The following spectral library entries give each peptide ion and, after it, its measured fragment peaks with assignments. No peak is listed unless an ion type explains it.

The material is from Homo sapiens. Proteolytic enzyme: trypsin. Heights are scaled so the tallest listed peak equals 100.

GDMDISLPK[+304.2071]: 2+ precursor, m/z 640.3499
104.05	18	imm. M
298.14	4	internal DIS-18
304.10	5	b3
305.21	9	cleaved tag
316.15	3	internal DIS
362.10	3	internal DMD
419.12	10	b4
451.32	28	y1
548.37	100	y2
619.24	2	b6
661.46	6	y3
748.49	13	y4
Confidence: very strong

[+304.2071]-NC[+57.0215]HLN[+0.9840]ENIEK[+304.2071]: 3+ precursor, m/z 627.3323
102.06	2	imm. E
110.07	100	imm. H
200.14	4	internal NI-28
223.16	3	internal HL-28
226.08	2	internal EN-18
228.13	3	internal NI
244.09	5	internal EN
251.15	3	internal HL
270.10	3	internal C[+57.0215]H-28
298.10	6	internal C[+57.0215]H
305.21	15	cleaved tag
411.18	2	internal C[+57.0215]HL
419.26	14	b1
451.32	32	y1
551.29	14	a2
562.35	8	y2-18
579.29	36	b2
580.36	30	y2
688.35	79	a3
693.45	9	y3
716.35	48	b3
801.44	6	a4
807.49	5	y4
829.43	10	b4
916.46	2	a5
936.53	3	y5
944.46	45	b5
1045.50	5	a6
1051.56	3	y6
1073.50	14	b6
1170.52	6	b7-17
1187.54	14	b7
Confidence: very strong